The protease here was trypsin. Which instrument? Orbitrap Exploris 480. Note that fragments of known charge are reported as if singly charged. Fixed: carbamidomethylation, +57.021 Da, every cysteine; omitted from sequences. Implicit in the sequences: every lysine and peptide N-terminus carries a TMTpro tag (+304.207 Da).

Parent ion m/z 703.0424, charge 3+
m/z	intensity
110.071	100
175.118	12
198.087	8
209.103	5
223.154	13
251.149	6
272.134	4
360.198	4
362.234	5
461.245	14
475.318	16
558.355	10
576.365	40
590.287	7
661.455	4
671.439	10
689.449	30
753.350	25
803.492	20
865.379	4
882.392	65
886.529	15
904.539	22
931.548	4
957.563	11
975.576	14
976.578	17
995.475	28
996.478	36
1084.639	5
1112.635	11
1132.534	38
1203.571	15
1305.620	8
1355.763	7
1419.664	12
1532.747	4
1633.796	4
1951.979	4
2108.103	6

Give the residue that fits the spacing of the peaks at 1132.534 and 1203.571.
The match is alanine (A): gap 71.037, residue mass 71.037.

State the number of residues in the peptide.
It has 16 residues.

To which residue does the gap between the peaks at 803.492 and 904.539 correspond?
gap=101.047; residue=threonine (T); residue mass=101.048

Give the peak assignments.
imm. H (110.071) | y1 (175.118) | internal-AH (209.103) | internal-HI-CO (223.154) | internal-HI (251.149) | y2-NH3 (272.134) | y3 (360.198) | b1 (362.234) | y4 (461.245) | b2 (475.318) | b3-H2O (558.355) | b3 (576.365) | y5 (590.287) | a4 (661.455) | b4-H2O (671.439) | b4 (689.449) | y6 (753.350) | b5 (803.492) | y7 (882.392) | b6-H2O (886.529) | b6 (904.539) | b7-H2O (957.563) | b7 (975.576) | b7 isotope (976.578) | y8 (995.475) | a8 (1084.639) | b8 (1112.635) | y9 (1132.534) | y10 (1203.571)

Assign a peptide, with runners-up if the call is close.
GITINTAHIEYETANR
Chance of being right: 0.99

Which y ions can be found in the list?
y1, y3, y4, y5, y6, y7, y8, y9 and y10.

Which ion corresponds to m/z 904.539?
The identity of the m/z 904.539 peak is b6: the first 6 residues (GITINT), charge 1+.

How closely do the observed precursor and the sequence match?
Theory gives m/z 703.0416; the error is then +1.1 ppm.